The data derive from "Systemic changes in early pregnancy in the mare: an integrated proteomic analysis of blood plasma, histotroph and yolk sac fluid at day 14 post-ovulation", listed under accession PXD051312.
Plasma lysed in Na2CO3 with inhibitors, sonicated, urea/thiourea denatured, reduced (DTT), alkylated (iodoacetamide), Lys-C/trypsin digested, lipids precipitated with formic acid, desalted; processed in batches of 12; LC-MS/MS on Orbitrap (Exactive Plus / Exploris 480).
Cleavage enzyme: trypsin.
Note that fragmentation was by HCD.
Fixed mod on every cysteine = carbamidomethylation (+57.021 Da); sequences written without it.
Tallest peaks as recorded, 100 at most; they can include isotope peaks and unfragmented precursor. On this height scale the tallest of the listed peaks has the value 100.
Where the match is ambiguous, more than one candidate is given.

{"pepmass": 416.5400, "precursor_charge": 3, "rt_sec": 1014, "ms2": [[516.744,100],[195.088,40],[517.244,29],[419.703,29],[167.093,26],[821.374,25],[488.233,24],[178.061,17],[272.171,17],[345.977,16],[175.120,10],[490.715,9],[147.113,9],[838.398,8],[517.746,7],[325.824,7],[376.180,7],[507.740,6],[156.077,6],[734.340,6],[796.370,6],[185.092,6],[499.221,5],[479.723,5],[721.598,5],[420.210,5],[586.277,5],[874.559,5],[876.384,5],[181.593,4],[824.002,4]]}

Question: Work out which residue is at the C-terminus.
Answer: Arginine (R)

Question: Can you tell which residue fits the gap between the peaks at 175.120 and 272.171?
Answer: A residue mass of 97.053, that of proline (P), matches the observed gap of 97.051.

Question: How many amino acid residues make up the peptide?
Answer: It has 10 residues.

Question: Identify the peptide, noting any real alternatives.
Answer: SKGHSCYRPR 0.99

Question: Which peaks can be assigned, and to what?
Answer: 516.74: y8^2; 195.09: internal GH; 517.24: y8^2 M+1; 419.70: y6^2; 167.09: internal GH-28; 821.37: y6-17; 488.23: y7^2; 272.17: y2; 175.12: y1; 838.40: y6; 517.75: y8^2 M+2; 325.82: y7^3; 507.74: y8-18^2; 734.34: y5-17; 479.72: b8-18^2